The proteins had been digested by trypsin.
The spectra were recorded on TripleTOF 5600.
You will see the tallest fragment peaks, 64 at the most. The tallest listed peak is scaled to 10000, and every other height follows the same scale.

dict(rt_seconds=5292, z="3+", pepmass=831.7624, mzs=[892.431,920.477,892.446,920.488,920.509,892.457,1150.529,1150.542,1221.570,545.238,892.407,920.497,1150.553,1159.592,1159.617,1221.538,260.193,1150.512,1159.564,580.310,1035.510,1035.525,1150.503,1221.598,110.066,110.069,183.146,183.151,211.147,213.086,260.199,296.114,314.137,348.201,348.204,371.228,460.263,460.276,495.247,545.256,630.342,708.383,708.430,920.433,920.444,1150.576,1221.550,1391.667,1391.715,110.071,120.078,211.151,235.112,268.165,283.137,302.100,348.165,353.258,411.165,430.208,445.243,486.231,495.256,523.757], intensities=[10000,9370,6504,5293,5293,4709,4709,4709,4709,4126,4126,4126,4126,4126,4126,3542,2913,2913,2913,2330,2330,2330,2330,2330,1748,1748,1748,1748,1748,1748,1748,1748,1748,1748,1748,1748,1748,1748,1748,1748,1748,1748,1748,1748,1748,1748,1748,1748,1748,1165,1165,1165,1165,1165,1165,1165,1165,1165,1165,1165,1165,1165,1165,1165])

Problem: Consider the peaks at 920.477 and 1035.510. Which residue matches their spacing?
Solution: Gap 115.033: aspartate (D), residue mass 115.027.

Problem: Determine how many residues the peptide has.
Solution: Residues: 24.

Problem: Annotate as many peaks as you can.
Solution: 260.199: y2; 460.276: y4; 708.383: y6; 920.477: y8; 1035.510: y9; 1150.529: y10; 1221.570: y11; 1391.667: y13; 211.147: b2; 348.204: b3; 630.342: b7; 892.431: b9; 495.247: b10^2; 1159.592: b12; 371.228: y3-H2O; 486.231: b10-H2O^2; 183.151: a2; 268.165: internal PLG; 302.100: internal ADD; 314.137: internal PDT; 430.208: internal PGGAF; 545.238: internal PGGAFD; 110.071: Imm-H; 120.078: Imm-F

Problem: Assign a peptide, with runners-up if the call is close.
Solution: PLHPGGAFDPLGLADDPDTFAELK
Chance of being right: 0.99

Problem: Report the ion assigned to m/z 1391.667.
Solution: Peak m/z 1391.667 -> y13: the last 13 residues (GLADDPDTFAELK), charge 1+.